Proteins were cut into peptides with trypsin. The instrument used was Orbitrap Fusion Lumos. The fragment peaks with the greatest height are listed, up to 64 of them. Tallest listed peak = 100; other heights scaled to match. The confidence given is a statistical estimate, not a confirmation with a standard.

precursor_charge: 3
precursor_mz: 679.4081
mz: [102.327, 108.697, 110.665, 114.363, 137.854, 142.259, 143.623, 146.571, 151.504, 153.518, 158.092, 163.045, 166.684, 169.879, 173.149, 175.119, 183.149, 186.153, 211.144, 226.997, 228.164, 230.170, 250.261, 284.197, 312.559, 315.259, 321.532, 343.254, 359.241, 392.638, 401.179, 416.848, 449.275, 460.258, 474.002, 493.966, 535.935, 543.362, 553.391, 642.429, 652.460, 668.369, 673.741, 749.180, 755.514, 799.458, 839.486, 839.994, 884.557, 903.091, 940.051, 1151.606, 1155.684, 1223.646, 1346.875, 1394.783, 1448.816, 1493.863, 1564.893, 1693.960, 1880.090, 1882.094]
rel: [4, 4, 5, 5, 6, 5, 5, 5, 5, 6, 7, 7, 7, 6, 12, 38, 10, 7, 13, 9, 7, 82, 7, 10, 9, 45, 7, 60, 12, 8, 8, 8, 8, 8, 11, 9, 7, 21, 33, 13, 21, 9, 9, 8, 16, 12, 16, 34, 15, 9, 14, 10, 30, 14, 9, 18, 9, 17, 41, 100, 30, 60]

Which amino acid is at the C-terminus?
Arginine, R.

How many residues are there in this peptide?
16 residues long.

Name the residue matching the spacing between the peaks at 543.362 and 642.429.
Subtraction gives 99.067, which matches the residue mass of valine (V) (99.068).

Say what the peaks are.
- y1, 175.12
- y3, 359.24
- y5, 543.36
- y6, 642.43
- y7, 755.51
- y8, 884.56
- y10, 1155.68
- y15, 1693.96
- b1, 343.25
- b3, 553.39
- b4, 652.46
- b10, 1394.78
- b11, 1493.86
- b12, 1564.89
- b13++, 839.49
- y1-NH3, 158.09
- a1, 315.26
- int. PI-CO, 183.15
- int. PI, 211.14
- int. LVA, 284.20
- int. RDE, 401.18
- tag ion, 230.17

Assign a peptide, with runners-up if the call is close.
[+229.1629]-LPIVNDRDELVAIIAR
Probability correct: 99%

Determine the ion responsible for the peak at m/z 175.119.
m/z 175.119 corresponds to y1, i.e. the last residue (R), charge 1+.